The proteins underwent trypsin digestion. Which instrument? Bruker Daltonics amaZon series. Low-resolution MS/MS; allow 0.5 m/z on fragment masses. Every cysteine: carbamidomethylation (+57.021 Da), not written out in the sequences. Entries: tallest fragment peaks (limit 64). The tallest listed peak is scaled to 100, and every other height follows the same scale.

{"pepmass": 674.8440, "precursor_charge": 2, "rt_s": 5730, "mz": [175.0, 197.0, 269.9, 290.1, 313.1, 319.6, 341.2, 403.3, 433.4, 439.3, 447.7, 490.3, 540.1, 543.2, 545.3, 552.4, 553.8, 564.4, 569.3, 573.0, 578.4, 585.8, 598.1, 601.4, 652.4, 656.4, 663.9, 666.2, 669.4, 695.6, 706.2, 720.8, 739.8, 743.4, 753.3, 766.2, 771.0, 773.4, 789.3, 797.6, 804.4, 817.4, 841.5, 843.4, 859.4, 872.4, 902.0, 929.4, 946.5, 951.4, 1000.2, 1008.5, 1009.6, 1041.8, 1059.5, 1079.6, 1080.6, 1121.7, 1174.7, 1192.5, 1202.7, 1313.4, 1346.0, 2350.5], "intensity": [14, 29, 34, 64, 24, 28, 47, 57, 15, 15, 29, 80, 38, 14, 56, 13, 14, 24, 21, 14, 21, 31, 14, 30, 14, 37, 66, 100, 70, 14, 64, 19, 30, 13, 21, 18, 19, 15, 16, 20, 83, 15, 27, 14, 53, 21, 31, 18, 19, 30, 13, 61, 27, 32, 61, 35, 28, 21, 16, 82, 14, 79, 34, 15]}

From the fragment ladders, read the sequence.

Neutral precursor mass: 1347.673 Da, from m/z 674.8440 at charge 2+.

y series read C-terminus first; origin at water plus a proton (19.018):
y1 175.0: +156.0 = R
y2 290.1: +115.1 = D
y3 403.3: +113.2 = L/I
y4 490.3: +87.0 = S
y ion 804.4: +314.1 = a gap (could be K/Q + W, in either order)
y ion 951.4: +147.0 = F
y ion 1008.5: +57.1 = G
y ion 1079.6: +71.1 = A
y ion 1192.5: +112.9 = L/I
Difference between MH+ and the last y ion: 156.2 = a gap (could be R, or G + V, in either order)

The b series is read from the N-terminus and starts from a proton (1.007):
b ion 341.2: +340.2 = a gap that this step does not resolve
b ion 545.3: +204.1 = a gap (could be F + G, or G + M(+15.99), in either order)
b ion 859.4: +314.1 = a gap (could be K/Q + W, in either order)
b ion 946.5: +87.1 = S
b ion 1059.5: +113.0 = L/I
b ion 1174.7: +115.2 = D
Going from the last b ion to the whole peptide (MH+ minus water): 156.0 = R

Together the steps give [156.2 Da]LAGF[314.1 Da]SLDR, with each open stretch written as its mass. Read L as L or I.

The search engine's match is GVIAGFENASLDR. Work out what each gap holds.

Gap 156.2 -> GV (156.090)
Gap 314.1 -> ENA (314.123)
Total: 1347.678 Da calculated, 1347.673 Da from the precursor.

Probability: 99%
What each peak is: precursor-18^2 = 666.2 | y(7) = 804.4 | y(11) = 1192.5 | y(4) = 490.3 | y(2) = 290.1 | b(11) = 1059.5 | y(9) = 1008.5 | y(3) = 403.3 | b(6) = 545.3 | b(9) = 859.4 | b(4) = 341.2 | y(10)^2 = 540.1 | b(7)-18 = 656.4 | y(10) = 1079.6 | y(8) = 951.4 | y(10)+i = 1080.6 | y(9)+i = 1009.6 | b(9)-18 = 841.5 | a(4) = 313.1 | b(10) = 946.5 | b(10)-17 = 929.4 | b(12) = 1174.7 | y(1) = 175.0 | y(5)-18 = 543.2